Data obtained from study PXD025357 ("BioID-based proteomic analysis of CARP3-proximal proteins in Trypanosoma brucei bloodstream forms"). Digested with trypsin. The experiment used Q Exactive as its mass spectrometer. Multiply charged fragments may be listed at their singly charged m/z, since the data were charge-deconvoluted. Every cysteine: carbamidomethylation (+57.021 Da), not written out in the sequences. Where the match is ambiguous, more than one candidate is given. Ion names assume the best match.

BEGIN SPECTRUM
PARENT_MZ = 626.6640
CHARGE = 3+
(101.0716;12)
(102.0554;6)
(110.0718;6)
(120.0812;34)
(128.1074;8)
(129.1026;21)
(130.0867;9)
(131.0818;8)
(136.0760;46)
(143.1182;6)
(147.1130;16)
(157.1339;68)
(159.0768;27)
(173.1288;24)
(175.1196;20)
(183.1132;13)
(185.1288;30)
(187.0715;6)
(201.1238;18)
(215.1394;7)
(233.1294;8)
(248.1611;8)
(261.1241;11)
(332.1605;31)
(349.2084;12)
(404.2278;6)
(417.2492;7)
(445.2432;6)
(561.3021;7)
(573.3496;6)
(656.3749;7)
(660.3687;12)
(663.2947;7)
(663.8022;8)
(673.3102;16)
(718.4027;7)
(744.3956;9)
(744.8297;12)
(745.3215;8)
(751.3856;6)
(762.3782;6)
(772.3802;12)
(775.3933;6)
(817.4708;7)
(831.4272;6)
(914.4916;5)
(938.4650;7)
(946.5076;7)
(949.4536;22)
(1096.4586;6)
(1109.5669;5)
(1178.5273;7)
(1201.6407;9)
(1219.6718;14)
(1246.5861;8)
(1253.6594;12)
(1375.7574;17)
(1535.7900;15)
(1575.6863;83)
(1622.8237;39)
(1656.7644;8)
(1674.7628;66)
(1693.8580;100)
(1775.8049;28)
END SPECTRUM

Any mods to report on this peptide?
None to report.

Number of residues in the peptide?
17 residues in total.

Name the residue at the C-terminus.
Lysine, i.e. K.

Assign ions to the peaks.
{"Imm-E": 102.0554, "Imm-F": 120.0812, "y1-H2O": 129.1026, "y1-NH3": 130.0867, "y1": 147.1130, "a2": 157.1339, "b2": 185.1288, "y2": 248.1611, "y3": 349.2084, "y10": 1219.6718, "y12": 1375.7574, "y13": 1535.7900, "y14": 1622.8237, "y15": 1693.8580}

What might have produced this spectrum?
AIASCGVPREELFVTTK
Certainty: 0.99

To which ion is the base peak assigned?
mz=1693.8580; ion=y15; description=the last 15 residues (ASCGVPREELFVTTK), charge 1+

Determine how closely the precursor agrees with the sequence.
Taking 626.6645 as the calculated m/z, the error equals -0.8 ppm.